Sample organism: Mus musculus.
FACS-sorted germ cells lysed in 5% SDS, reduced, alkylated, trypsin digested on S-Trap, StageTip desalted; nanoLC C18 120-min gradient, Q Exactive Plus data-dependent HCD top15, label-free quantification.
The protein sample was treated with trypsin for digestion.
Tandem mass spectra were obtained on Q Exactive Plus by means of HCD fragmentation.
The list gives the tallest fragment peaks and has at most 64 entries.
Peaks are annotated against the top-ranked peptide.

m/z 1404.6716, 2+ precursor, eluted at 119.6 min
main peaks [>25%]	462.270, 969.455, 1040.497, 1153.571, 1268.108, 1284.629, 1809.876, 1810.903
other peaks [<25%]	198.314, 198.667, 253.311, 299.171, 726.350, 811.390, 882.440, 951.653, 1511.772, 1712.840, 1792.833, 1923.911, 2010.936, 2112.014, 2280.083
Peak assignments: 462.270 y(4); 811.390 y(7) +SFD; 882.440 y(8) +A; 969.455 y(9) +S; 1040.497 y(10) +A; 1153.571 y(11) +L; 1284.629 y(12) +M; 1511.772 y(14) +NI; 1712.840 y(16) +NS; 1809.876 y(17) +P; 1923.911 y(18) +N; 2010.936 y(19) +S; 2112.014 y(20) +T; 2280.083 y(22) +PA; 1268.108 y(25) 2+ +PTG; 1792.833 y(17)-NH3
Leading candidate: WSPTGPATSNPNSNIMLASASFDSTVR (high)
Mods: none
Formula: C120H186N34O42S
Monoisotopic mass: 2807.3185 Da
Mass error: +3.6 ppm
Share of listed intensity explained: 77%
Source protein: F-box-like/WD repeat-containing protein TBL1X (Tbl1x, Q9QXE7)
Species: Mus musculus
Precursor neutral mass: 2807.329 Da